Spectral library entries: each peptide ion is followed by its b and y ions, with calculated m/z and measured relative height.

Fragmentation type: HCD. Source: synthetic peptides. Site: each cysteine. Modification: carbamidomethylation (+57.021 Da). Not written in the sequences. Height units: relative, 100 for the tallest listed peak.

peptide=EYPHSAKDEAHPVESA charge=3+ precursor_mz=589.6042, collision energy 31
(177.09, 100.0) y2
(293.11, 20.9) b2
(306.13, 12.6) y3
(407.20, 2.7) b7++
(464.71, 3.4) b8++
(502.25, 46.9) y5
(527.22, 4.5) b4
(541.76, 5.7) y10++
(614.26, 2.5) b5
(620.79, 4.1) y12++
(633.28, 26.1) b11++
(639.31, 3.5) y6
(681.81, 7.5) b12++
(689.32, 24.0) y13++
(710.35, 8.5) y7
(731.34, 15.9) b13++
(737.85, 91.0) y14++
(795.86, 23.4) b14++
(819.38, 4.3) y15++
(839.38, 15.3) b15++
(839.39, 15.3) y8
(954.42, 10.2) y9
(1082.51, 3.9) y10
(1128.50, 2.9) b10
(1153.55, 5.5) y11
(1240.58, 15.3) y12
(1265.55, 8.6) b11

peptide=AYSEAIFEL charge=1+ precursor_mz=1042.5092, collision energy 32
(235.11, 27.9) b2
(322.14, 21.4) b3
(408.21, 10.2) y3
(451.18, 74.2) b4
(522.22, 100.0) b5
(635.30, 26.4) b6
(782.37, 5.4) b7

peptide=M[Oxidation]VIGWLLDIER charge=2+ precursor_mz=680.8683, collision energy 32
(175.12, 12.2) y1
(247.11, 45.2) b2
(304.16, 3.4) y2
(360.20, 37.7) b3
(417.25, 16.8) y3
(532.27, 12.0) y4
(603.30, 5.1) b5
(645.36, 25.1) y5
(758.44, 34.6) y6
(944.52, 22.0) y7
(1001.54, 100.0) y8
(1114.63, 64.6) y9
(1213.69, 4.0) y10

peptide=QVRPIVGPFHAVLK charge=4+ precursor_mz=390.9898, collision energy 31
(147.11, 83.9) y1
(228.13, 2.7) b2
(260.20, 43.6) y2
(271.17, 3.1) y7+++
(284.18, 18.8) y5++
(357.72, 9.4) y6++
(359.27, 20.8) y3
(384.24, 4.5) b3
(406.24, 56.7) y7++
(430.30, 58.4) y4
(434.76, 100.0) y8++
(445.27, 3.5) y12+++
(481.29, 29.3) b4
(484.29, 13.2) y9++
(567.36, 58.3) y5
(594.37, 13.9) b5
(714.43, 42.5) y6
(750.46, 3.6) b7
(811.48, 10.2) y7
(868.50, 20.5) y8

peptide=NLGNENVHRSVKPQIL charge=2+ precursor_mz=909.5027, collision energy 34
(228.13, 39.6) b2
(285.16, 13.7) b3
(470.30, 63.2) y4
(561.28, 16.2) b10++
(598.39, 15.3) y5
(674.86, 21.2) b12++
(787.41, 19.8) b14++
(1077.65, 24.9) y9
(1220.61, 25.2) b11
(1348.71, 100.0) b12

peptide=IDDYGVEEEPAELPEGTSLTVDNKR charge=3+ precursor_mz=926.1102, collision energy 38
(175.12, 21.1) y1
(229.12, 20.8) b2
(303.21, 5.8) y2
(344.15, 39.4) b3
(366.70, 1.0) y6++
(417.26, 50.5) y3
(507.21, 1.2) b4
(532.28, 12.5) y4
(545.80, 2.1) y10++
(564.23, 7.4) b5
(610.32, 1.6) y11++
(631.35, 10.0) y5
(658.84, 16.8) y12++
(663.30, 4.6) b6
(715.39, 6.5) y13++
(732.40, 22.8) y6
(792.34, 2.6) b7
(845.48, 9.5) y7
(863.95, 3.3) y16++
(921.38, 2.0) b8
(932.52, 17.8) y8
(1033.56, 6.5) y9
(1050.43, 3.1) b9
(1090.59, 28.0) y10
(1219.63, 10.9) y11
(1316.68, 100.0) y12
(1429.76, 11.5) y13
(1558.81, 3.9) y14
(1629.84, 1.6) y15
(1726.90, 5.3) y16

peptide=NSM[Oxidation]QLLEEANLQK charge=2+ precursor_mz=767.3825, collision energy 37
(147.11, 19.4) y1
(202.08, 27.2) b2
(275.17, 35.4) y2
(349.12, 52.2) b3
(388.26, 33.7) y3
(477.18, 19.5) b4
(502.30, 43.3) y4
(573.34, 39.5) y5
(590.26, 19.5) b5
(702.38, 41.5) y6
(831.42, 79.4) y7
(944.50, 100.0) y8
(1057.59, 42.8) y9
(1185.65, 8.3) y10

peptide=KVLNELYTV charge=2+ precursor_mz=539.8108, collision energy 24
(118.09, 29.2) y1
(219.13, 77.0) y2
(228.17, 2.5) b2
(341.25, 6.0) b3
(349.22, 4.5) b6++
(382.20, 6.1) y3
(430.75, 6.8) b7++
(481.27, 23.0) b8++
(584.34, 9.1) b5
(697.42, 36.3) b6
(738.37, 2.6) y6
(860.49, 100.0) b7
(961.54, 45.9) b8

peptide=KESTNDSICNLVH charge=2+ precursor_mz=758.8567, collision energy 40
(156.08, 100.0) y1
(255.15, 16.4) y2
(258.14, 4.9) b2
(338.15, 0.3) b6++
(345.18, 2.0) b3
(368.23, 2.0) y3
(381.67, 0.9) b7++
(438.21, 0.4) b8++
(446.22, 0.8) b4
(482.27, 1.4) y4
(560.27, 1.6) b5
(630.29, 0.3) y11++
(642.30, 2.5) y5
(675.29, 3.6) b6
(755.39, 0.5) y6
(762.33, 3.7) b7
(842.42, 0.7) y7
(875.41, 3.5) b8
(957.45, 0.5) y8
(1035.44, 1.4) b9
(1071.49, 0.3) y9
(1149.48, 2.2) b10
(1262.57, 0.2) b11

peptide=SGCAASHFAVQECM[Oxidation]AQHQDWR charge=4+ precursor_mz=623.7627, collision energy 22
(145.06, 6.6) b2
(305.09, 10.5) b3
(336.13, 0.7) b7++
(361.20, 13.8) y2
(376.13, 2.3) b4
(409.67, 2.1) b8++
(445.18, 5.4) b9++
(447.17, 0.8) b5
(494.72, 6.9) b10++
(502.21, 4.9) y11+++
(535.23, 3.7) y12+++
(544.24, 0.9) y8++
(558.75, 5.2) b11++
(624.26, 100.0) y9++
(653.62, 0.6) y15+++
(671.26, 0.7) b7
(682.63, 8.6) y16+++
(688.78, 12.4) y10++
(706.31, 19.0) y17+++
(711.28, 2.4) b19+++
(729.99, 38.5) y18+++
(752.81, 18.3) y11++
(783.33, 19.8) y19+++
(802.34, 22.4) y20+++
(802.34, 22.4) y12++
(837.86, 4.8) y13++
(889.36, 7.9) b9
(911.39, 1.1) y14++
(988.43, 5.3) b10

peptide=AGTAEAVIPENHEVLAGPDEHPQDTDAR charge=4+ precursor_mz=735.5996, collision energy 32
(129.07, 3.3) b2
(175.12, 6.7) y1
(230.11, 21.3) b3
(246.16, 100.0) y2
(301.15, 9.8) b4
(361.18, 0.7) y3
(395.17, 0.7) y10+++
(401.69, 11.6) y7++
(430.19, 7.2) b5
(462.23, 12.2) y4
(470.21, 7.2) y13+++
(470.22, 7.2) y8++
(501.23, 9.0) b6
(534.74, 12.2) y9++
(577.26, 5.1) y5
(592.25, 1.0) y10++
(600.30, 7.2) b7
(629.63, 3.5) y17+++
(640.78, 8.3) y11++
(667.64, 5.8) y18+++
(669.29, 17.2) y12++
(704.81, 18.2) y13++
(705.32, 15.7) y6
(710.65, 2.0) y19+++
(743.01, 88.6) y20+++
(761.35, 16.4) y14++
(780.70, 19.9) y21+++
(801.91, 1.0) b16++
(802.37, 68.8) y7
(810.88, 11.9) y15++
(813.72, 3.3) y22+++
(837.40, 7.8) y23+++
(875.41, 9.0) y16++
(880.42, 2.7) y24+++
(939.43, 5.4) y8
(943.93, 5.6) y17++
(1000.96, 4.5) y18++
(1065.48, 1.3) y19++
(1068.47, 3.6) y9
(1114.00, 28.1) y20++
(1170.55, 1.5) y21++
(1183.50, 1.1) y10
(1280.55, 3.7) y11
(1337.57, 7.6) y12
(1408.61, 5.5) y13
(1521.69, 3.1) y14
(1620.76, 1.5) y15

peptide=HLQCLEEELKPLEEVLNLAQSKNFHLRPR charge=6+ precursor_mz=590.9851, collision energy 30
(175.12, 4.9) y1
(251.15, 17.4) b2
(270.12, 19.4) b4++
(272.17, 3.5) y2
(326.67, 8.9) b5++
(379.21, 20.5) b3
(391.19, 4.5) b6++
(413.25, 3.4) y6++
(451.92, 13.1) y11+++
(455.71, 2.0) b7++
(489.62, 21.2) y12+++
(527.63, 59.8) y13+++
(534.31, 9.9) y8++
(539.24, 100.0) b4
(565.33, 69.4) y14+++
(577.83, 23.6) y9++
(598.35, 33.3) y15+++
(641.36, 14.2) y16+++
(641.86, 38.5) y10++
(652.32, 39.0) b5
(677.38, 91.6) y11++
(684.38, 7.8) y17+++
(689.35, 4.8) b11++
(733.92, 30.2) y12++
(745.89, 5.1) b12++
(754.42, 40.6) y19+++
(781.37, 15.2) b6
(790.94, 55.7) y13++
(797.12, 5.4) y20+++
(810.41, 6.1) b13++
(847.48, 25.0) y14++
(874.93, 14.1) b14++
(897.02, 6.9) y15++
(910.41, 5.0) b7
(924.46, 5.8) b15++
(1026.06, 4.3) y17++
(1039.45, 4.1) b8
(1082.60, 3.6) y18++
(1131.13, 4.0) y19++
(1152.54, 6.8) b9